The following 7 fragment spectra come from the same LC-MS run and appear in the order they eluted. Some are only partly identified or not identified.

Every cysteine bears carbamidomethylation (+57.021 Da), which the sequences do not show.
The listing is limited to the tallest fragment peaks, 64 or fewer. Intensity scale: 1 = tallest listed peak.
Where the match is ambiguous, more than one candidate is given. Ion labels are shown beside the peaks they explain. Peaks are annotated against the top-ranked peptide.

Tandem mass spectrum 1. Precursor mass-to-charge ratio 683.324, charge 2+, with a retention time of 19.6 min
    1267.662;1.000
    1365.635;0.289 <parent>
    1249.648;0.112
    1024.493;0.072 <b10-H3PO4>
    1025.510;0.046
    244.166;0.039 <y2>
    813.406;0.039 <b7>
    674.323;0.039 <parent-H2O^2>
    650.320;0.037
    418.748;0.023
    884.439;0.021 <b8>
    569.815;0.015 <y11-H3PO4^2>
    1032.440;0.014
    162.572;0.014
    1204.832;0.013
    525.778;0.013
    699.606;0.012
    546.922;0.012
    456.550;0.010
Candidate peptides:
* ERAEVVEAAS(ph)PK, 0.90
Chemical formula: C54H93N16O23P

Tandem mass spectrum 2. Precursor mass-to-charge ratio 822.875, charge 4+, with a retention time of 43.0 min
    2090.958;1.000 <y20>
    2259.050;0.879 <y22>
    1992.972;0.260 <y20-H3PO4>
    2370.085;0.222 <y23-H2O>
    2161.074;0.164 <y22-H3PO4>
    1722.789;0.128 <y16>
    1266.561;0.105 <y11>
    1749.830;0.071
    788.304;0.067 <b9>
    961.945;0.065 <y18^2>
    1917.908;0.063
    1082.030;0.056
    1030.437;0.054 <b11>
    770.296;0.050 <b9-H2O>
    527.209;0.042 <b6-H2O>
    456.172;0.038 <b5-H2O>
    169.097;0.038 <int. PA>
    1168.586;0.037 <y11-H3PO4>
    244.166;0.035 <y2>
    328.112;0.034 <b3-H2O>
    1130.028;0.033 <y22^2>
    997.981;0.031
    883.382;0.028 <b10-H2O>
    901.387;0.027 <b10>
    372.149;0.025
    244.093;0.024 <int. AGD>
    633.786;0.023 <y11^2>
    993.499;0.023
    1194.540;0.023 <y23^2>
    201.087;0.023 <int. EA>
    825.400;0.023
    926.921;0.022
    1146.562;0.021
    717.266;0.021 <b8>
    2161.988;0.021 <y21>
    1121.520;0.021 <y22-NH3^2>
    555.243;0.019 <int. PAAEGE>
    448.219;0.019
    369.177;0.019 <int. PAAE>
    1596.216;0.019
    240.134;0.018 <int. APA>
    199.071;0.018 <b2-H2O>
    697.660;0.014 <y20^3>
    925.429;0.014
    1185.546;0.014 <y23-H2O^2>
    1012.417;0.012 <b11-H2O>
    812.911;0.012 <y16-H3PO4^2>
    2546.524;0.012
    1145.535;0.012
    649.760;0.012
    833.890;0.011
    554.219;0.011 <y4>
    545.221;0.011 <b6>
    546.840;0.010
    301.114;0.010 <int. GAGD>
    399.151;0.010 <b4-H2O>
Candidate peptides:
* ESEAGAGDAIEPAPAAEGEAAKPEGEATKET(ph)PK, 0.90
Chemical formula: C134H215N36O58P
From protein: MARCKS-related protein-like (LOC113119555, A0A6P6RHG6)

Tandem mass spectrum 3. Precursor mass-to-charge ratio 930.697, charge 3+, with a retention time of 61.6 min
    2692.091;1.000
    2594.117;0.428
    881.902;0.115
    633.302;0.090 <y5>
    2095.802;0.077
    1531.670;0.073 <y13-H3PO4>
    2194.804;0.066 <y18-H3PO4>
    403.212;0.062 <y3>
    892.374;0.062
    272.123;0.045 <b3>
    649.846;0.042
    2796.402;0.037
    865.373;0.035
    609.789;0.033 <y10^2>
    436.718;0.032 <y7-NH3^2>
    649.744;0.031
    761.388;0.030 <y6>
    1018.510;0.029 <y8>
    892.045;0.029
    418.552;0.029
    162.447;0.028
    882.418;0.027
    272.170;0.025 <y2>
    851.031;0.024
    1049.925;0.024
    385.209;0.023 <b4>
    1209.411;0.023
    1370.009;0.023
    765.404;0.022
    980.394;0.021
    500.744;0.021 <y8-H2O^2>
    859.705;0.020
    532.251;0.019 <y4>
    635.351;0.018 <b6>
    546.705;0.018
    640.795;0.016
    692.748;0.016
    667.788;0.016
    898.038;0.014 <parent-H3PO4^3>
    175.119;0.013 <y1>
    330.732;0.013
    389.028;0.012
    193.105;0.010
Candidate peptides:
* AAELLHDS(ph)EDES(ph)DAEEQKTEMPR, 0.99
Chemical formula: C106H170N30O52P2S

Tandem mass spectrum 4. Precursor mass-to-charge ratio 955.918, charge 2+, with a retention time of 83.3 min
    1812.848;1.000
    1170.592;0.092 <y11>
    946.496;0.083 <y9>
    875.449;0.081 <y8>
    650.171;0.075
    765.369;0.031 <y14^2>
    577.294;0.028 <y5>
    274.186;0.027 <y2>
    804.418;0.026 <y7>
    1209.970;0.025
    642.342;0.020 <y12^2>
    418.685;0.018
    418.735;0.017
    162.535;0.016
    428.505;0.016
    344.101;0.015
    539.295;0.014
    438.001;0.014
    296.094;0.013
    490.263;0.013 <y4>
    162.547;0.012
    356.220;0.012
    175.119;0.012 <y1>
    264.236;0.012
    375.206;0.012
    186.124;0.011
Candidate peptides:
* S(ph)VDMDISHAAQVSSEVR, 0.99
Chemical formula: C74H124N23O32PS
From protein: Neurofilament light polypeptide-like (LOC113064187, A0A6P6M1R3)

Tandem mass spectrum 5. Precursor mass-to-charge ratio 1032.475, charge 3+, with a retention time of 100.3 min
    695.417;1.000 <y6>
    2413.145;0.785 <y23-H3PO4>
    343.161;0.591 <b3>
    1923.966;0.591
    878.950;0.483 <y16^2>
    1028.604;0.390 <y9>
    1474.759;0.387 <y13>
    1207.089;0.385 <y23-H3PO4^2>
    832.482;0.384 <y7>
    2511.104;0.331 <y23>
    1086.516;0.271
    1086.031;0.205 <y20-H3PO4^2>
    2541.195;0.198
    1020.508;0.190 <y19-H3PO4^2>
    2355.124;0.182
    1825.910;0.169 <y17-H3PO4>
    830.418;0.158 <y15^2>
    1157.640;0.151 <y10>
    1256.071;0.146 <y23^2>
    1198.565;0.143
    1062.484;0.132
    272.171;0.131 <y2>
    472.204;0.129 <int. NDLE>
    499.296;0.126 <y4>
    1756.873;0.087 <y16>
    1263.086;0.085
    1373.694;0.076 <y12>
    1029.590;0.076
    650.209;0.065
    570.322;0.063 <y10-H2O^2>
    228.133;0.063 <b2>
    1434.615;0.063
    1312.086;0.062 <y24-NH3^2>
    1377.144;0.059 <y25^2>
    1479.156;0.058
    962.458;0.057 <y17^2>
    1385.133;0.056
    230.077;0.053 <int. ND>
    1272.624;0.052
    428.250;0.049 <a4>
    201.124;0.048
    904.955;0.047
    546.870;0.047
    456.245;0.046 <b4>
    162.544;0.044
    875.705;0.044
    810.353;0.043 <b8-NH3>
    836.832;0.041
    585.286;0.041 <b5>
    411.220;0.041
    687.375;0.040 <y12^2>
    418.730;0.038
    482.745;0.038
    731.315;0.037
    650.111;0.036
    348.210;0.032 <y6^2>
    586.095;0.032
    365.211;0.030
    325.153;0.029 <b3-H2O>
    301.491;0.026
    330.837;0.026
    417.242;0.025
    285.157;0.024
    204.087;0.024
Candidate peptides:
* INDLEGGQMDVS(ph)PGQTTDEPVHPVNIPR, 0.99
Chemical formula: C127H204N37O49PS
From protein: Unconventional myosin-Va (LOC113118553, A0A6P6RCU3)

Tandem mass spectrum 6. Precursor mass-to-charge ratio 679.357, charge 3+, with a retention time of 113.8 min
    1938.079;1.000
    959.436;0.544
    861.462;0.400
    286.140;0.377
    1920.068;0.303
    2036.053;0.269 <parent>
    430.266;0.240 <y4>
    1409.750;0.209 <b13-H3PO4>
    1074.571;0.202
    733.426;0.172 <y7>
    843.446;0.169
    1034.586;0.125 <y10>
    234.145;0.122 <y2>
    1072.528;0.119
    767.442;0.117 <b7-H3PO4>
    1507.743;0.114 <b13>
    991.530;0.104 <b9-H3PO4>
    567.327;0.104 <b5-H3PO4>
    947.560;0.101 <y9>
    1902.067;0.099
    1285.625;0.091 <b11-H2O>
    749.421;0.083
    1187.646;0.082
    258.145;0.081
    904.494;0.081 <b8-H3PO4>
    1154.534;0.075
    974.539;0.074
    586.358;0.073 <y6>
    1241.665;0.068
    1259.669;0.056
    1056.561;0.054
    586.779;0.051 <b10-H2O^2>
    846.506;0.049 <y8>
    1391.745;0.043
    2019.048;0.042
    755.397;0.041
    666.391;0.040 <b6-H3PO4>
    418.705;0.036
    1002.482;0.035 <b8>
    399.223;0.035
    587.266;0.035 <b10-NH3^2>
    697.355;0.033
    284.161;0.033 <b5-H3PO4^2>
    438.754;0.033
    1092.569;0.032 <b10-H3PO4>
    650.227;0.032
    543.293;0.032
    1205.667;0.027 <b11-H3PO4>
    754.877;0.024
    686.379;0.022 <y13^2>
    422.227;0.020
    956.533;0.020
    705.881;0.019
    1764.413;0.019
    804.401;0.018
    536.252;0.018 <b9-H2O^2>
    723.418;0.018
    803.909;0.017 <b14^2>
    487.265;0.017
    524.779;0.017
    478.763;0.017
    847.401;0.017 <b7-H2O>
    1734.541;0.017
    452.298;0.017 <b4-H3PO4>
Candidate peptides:
* RILS(ph)DVTHSTIFGVPVSK, 0.99
Chemical formula: C88H147N24O29P

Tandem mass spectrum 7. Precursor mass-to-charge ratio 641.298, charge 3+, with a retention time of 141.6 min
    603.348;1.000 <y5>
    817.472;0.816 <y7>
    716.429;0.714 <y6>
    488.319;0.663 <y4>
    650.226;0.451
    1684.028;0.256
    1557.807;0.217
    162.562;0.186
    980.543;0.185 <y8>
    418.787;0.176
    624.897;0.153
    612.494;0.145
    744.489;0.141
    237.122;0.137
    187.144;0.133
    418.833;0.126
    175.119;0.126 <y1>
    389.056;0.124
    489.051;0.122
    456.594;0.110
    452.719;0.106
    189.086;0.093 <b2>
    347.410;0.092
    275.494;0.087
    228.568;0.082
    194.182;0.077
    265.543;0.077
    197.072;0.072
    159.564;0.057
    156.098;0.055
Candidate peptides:
* TSS(ph)IADEGTYTLDSIIR, 0.70
* TS(ph)SIADEGTYTLDSIIR, 0.05
* TSSIADEGT(ph)YTLDSIIR, 0.05
The doubt is over which residue is modified.

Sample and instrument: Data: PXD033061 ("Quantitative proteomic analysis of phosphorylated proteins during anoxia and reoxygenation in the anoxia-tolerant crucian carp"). In terms of species, the sample is from Carassius carassius. Brain tissue lysed, acetone-precipitated, reduced, alkylated and trypsin-digested; phosphopeptides enriched on TiO2; nano-LC C18 50 cm, 180 min gradient; Q Exactive data-dependent top-10 HCD, label-free quantitation. Digestion enzyme: trypsin. Which instrument? Q Exactive.